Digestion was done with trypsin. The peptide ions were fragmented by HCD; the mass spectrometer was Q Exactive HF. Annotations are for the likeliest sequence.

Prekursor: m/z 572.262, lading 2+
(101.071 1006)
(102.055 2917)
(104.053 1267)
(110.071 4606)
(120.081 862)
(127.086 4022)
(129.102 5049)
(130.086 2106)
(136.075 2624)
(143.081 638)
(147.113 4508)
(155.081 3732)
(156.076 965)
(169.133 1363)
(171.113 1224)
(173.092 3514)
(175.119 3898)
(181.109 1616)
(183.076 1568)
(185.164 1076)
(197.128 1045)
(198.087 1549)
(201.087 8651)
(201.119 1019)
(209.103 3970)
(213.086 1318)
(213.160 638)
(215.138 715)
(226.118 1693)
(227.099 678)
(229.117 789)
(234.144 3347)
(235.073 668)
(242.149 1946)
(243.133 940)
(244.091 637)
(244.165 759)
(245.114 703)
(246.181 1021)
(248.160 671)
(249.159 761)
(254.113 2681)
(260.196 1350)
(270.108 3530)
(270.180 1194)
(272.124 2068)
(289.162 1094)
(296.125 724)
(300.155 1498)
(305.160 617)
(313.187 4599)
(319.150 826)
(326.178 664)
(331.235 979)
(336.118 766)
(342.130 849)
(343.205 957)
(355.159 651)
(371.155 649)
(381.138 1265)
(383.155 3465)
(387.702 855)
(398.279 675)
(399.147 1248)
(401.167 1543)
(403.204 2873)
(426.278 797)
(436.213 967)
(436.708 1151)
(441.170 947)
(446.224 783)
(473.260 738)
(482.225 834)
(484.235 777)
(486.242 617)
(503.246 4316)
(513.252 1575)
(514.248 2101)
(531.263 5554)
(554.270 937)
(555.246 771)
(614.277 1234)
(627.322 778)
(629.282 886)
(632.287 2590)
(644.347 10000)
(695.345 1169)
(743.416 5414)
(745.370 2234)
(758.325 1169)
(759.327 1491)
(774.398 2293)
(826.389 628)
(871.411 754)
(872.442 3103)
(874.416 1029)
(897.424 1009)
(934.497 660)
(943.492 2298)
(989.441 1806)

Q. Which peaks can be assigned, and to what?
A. {"129.102": "y(1)-H2O", "147.113": "y(1)", "503.246": "y(5)", "127.086": "a(2)", "155.081": "b(2)", "270.108": "b(3)", "234.144": "y(2)", "102.055": "imm. E", "632.287": "y(6)", "745.370": "y(7)", "130.086": "y(1)-NH3", "989.441": "y(9)", "300.155": "internal-LEG", "381.138": "b(4)-H2O", "399.147": "b(4)", "614.277": "y(6)-H2O", "874.416": "y(8)", "342.130": "internal-PDE", "446.224": "y(4)", "371.155": "a(4)"}

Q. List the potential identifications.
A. GPDELEGPDSK (confidence 99%)

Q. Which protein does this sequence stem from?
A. Protein PRRC2A (PRRC2A, P48634), residues 214 to 224.

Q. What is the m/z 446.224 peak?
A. m/z 446.224 corresponds to y(4), i.e. the last 4 residues (PDSK), charge 1+.